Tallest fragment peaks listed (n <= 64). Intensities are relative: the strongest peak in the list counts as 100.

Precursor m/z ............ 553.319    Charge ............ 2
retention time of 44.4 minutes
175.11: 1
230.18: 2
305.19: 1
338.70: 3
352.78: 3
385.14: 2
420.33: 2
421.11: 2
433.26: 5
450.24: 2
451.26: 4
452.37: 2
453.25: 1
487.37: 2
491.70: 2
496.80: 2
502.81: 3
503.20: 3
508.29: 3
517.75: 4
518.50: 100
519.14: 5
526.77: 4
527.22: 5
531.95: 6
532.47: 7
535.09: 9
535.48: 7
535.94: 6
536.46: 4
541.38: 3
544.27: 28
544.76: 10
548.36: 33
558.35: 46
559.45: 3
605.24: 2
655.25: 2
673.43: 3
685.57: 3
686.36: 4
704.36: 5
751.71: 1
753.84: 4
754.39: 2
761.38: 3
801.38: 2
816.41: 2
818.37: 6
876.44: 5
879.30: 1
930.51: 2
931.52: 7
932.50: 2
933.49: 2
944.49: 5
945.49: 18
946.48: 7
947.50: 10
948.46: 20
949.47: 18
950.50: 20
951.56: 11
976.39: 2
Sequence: [TMTpro]-QDGVGGLR
ID confidence: 99%
Chemical formula: C40[13C]7H81N13[15N]2O15 | Calculated monoisotopic mass: 1104.6212 Da | Matched intensity: 31% | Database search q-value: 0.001 | Residues whose order the peaks leave open: none
Fragment matches: 175.11: y1 +R, 558.35: y6, 673.43: y7 +D, 433.26: b1 +[TMTpro]-Q, 548.36: b2 +D, 605.24: b3 +G, 704.36: b4 +V, 761.38: b5 +G, 818.37: b6 +G, 931.52: b7 +L, 385.14: y4-NH3, 541.38: y6-NH3, 686.36: b4-H2O, 801.38: b6-NH3, 544.27: precursor-H2O++, 559.45: y6 isotope, 932.50: b7 isotope

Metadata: The origin of the sample is Streptomyces formicae. Experimental condition: material: whole-cell biomass; medium: SFM agar; time: 5 days growth. The protease here was trypsin. The spectra come from Orbitrap Eclipse, and fragmentation was by CID. Fragment tolerance: 0.5 m/z.